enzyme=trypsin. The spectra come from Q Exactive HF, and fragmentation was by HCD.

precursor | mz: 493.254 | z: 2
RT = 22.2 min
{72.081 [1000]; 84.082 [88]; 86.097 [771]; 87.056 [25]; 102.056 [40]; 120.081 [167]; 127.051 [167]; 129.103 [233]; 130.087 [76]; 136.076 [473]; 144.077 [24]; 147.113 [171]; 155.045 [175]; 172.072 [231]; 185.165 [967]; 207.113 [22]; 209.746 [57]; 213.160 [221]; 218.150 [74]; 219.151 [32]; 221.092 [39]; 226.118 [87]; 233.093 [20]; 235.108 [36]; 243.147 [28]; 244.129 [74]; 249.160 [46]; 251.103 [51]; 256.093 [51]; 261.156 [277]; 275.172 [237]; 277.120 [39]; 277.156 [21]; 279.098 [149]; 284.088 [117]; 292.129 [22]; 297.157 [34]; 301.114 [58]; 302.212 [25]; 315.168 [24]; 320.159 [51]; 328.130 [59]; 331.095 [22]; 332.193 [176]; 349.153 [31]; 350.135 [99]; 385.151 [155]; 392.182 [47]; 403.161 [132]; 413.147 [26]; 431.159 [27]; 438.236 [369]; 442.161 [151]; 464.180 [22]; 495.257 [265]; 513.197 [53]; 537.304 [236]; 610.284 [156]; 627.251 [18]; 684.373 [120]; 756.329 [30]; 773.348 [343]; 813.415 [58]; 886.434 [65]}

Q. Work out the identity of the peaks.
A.
m/z 147.113: y1+
m/z 261.156: y2+
m/z 332.193: y3+
m/z 495.257: y4+
m/z 610.284: y5+
m/z 773.348: y6+
m/z 886.434: y7+
m/z 213.160: b2+
m/z 129.103: y1-H2O+
m/z 130.087: y1-NH3+
m/z 243.147: y2-H2O+
m/z 244.129: y2-NH3+
m/z 315.168: y3-NH3+
m/z 185.165: a2+
m/z 207.113: YA-CO internal
m/z 235.108: YA internal
m/z 249.160: LY-CO internal
m/z 251.103: YD-CO internal
m/z 277.156: LY internal
m/z 279.098: YD internal
m/z 349.153: YAN internal
m/z 350.135: DYA internal
m/z 392.182: LYD internal
m/z 442.161: YDY internal
m/z 464.180: DYAN internal
m/z 513.197: YDYA internal
m/z 72.081: imm(V)
m/z 84.082: imm(K-NH3)
m/z 86.097: imm(L/I)
m/z 87.056: imm(N)
m/z 136.076: imm(Y)

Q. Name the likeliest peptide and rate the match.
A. VLYDYANK
How sure: confident, 99%
Could also be: nothing close

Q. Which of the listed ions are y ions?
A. y1, y2, y3, y4, y5, y6 and y7.

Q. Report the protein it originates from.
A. Apolipoprotein B (APOB, A0A452SJS0, Ursus americanus), residues 3944 to 3951; it is shared, with other genes numbering 1.

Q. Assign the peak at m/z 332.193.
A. m/z 332.193 is identified as y3+, representing the last 3 residues (ANK), charge 1+.

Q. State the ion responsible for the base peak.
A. Peak m/z 72.081 -> imm(V): the immonium ion of valine.